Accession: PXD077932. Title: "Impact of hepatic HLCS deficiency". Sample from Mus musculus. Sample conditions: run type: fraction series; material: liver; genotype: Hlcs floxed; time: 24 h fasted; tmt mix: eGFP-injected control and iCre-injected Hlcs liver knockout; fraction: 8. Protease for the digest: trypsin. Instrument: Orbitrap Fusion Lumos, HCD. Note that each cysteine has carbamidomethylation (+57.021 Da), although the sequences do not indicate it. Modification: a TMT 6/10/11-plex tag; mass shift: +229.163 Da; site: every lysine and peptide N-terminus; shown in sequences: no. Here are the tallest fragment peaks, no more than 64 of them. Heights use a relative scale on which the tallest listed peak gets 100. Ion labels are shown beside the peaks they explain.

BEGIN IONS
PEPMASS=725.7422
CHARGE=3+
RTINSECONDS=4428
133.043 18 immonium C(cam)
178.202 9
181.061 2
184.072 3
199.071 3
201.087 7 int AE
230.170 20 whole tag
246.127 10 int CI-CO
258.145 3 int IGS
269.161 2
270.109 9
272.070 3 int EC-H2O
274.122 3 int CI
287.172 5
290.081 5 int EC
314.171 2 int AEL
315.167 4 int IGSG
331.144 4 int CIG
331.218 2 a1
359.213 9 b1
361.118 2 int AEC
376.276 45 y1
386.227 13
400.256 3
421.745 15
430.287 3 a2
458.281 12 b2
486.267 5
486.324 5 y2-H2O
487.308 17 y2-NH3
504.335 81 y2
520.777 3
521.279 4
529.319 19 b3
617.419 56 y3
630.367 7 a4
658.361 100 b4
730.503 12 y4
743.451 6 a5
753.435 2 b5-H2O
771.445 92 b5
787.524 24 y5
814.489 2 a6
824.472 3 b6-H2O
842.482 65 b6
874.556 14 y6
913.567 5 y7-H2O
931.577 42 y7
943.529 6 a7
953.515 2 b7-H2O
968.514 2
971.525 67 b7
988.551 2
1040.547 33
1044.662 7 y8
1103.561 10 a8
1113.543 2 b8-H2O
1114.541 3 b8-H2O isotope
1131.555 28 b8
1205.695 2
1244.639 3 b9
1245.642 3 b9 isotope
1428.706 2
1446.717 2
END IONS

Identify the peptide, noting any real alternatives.
EVAELAECIGSGLIQK - 99%

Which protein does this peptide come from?
Long-chain-fatty-acid--CoA ligase 1 (Acsl1, P41216), residues 126 to 141.